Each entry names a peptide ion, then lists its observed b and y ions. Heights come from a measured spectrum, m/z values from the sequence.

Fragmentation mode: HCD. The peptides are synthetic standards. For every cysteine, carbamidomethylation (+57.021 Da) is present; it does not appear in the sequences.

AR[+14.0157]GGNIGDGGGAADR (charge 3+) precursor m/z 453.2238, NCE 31
175.119 (19) [y1]
216.614 (3) [y4^2+]
235.627 (3) [b5^2+]
242.161 (2) [b2]
245.124 (2) [y5^2+]
273.635 (2) [y6^2+]
290.146 (7) [y2]
292.169 (2) [b6^2+]
299.183 (1) [b3]
302.146 (1) [y7^2+]
320.680 (2) [b7^2+]
356.204 (3) [b4]
359.659 (5) [y8^2+]
361.183 (31) [y3]
388.170 (2) [y9^2+]
432.220 (19) [y4]
435.215 (1) [b10^2+]
470.247 (100) [b5]
489.242 (33) [y5]
546.263 (45) [y6]
583.331 (18) [b6]
603.284 (47) [y7]
640.353 (28) [b7]
718.311 (43) [y8]
755.379 (4) [b8]
775.333 (37) [y9]
812.401 (2) [b9]

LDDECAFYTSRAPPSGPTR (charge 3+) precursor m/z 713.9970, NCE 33
175.119 (8) [y1]
229.118 (22) [b2]
344.145 (21) [b3]
356.193 (9) [y7^2+]
430.241 (3) [y4]
469.762 (2) [y9^2+]
473.188 (7) [b4]
513.278 (7) [y10^2+]
517.273 (1) [y5]
563.802 (23) [y11^2+]
614.326 (12) [y6]
645.333 (47) [y12^2+]
711.378 (26) [y7]
718.868 (66) [y13^2+]
754.386 (83) [y14^2+]
782.416 (10) [y8]
834.402 (96) [y15^2+]
898.923 (46) [y16^2+]
956.436 (100) [y17^2+]
1013.950 (85) [y18^2+]

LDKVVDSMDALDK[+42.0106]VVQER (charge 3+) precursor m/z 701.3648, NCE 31
175.119 (20) [y1]
229.118 (10) [b2]
304.162 (20) [y2]
357.213 (7) [b3]
400.735 (7) [y6^2+]
432.220 (55) [y3]
456.282 (18) [b4]
458.248 (4) [y7^2+]
502.242 (13) [b9^2+]
514.790 (5) [y8^2+]
531.289 (100) [y4]
537.760 (1) [b10^2+]
555.350 (19) [b5]
630.357 (83) [y5]
670.377 (14) [b6]
673.343 (2) [y11^2+]
757.409 (11) [b7]
786.403 (2) [b14^2+]
800.462 (46) [y6]
888.450 (6) [b8]
915.489 (93) [y7]
937.488 (2) [y16^2+]
1003.477 (19) [b9]
1028.573 (22) [y8]
1074.514 (23) [b10]
1099.611 (5) [y9]
1187.598 (8) [b11]
1214.638 (7) [y10]
1302.625 (11) [b12]
1472.730 (4) [b13]

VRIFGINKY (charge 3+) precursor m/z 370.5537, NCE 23
182.081 (4) [y1]
212.613 (1) [y3^2+]
256.177 (15) [b2]
258.668 (1) [b4^2+]
269.155 (8) [y4^2+]
287.179 (5) [b5^2+]
297.666 (3) [y5^2+]
310.176 (11) [y2]
369.261 (37) [b3]
371.200 (4) [y6^2+]
424.219 (65) [y3]
505.793 (16) [y8^2+]
516.329 (15) [b4]
537.303 (11) [y4]
573.351 (100) [b5]
594.325 (51) [y5]
686.435 (4) [b6]
741.393 (3) [y6]

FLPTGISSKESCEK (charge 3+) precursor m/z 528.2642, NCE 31
147.113 (3) [y1]
261.160 (11) [b2]
436.186 (2) [y3]
477.713 (4) [y8^2+]
523.218 (6) [y4]
562.766 (19) [y10^2+]
613.290 (32) [y11^2+]
652.261 (7) [y5]
661.816 (100) [y12^2+]
780.356 (4) [y6]
867.388 (5) [y7]
954.420 (18) [y8]
1124.525 (9) [y10]
1225.573 (4) [y11]

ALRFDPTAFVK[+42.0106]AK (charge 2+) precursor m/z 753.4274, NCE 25
147.113 (16) [y1]
218.150 (20) [y2]
388.255 (22) [y3]
487.324 (9) [y4]
510.269 (9) [b9^2+]
603.325 (100) [b5]
634.392 (5) [y5]
644.856 (18) [b11^2+]
680.375 (7) [b12^2+]
872.462 (15) [b8]
903.530 (78) [y8]
1019.531 (8) [b9]
1118.599 (24) [b10]
1165.625 (6) [y10]
1288.705 (22) [b11]
1359.742 (19) [b12]

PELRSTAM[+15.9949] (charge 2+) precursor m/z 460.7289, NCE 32
166.053 (100) [y1]
227.103 (45) [b2]
237.090 (18) [y2]
292.164 (2) [b5^2+]
338.138 (1) [y3]
340.187 (4) [b3]
342.687 (14) [b6^2+]
378.206 (12) [b7^2+]
425.170 (2) [y4]
496.288 (10) [b4]
581.271 (18) [y5]
583.320 (6) [b5]
684.367 (27) [b6]
694.355 (78) [y6]
755.405 (56) [b7]
823.398 (91) [y7]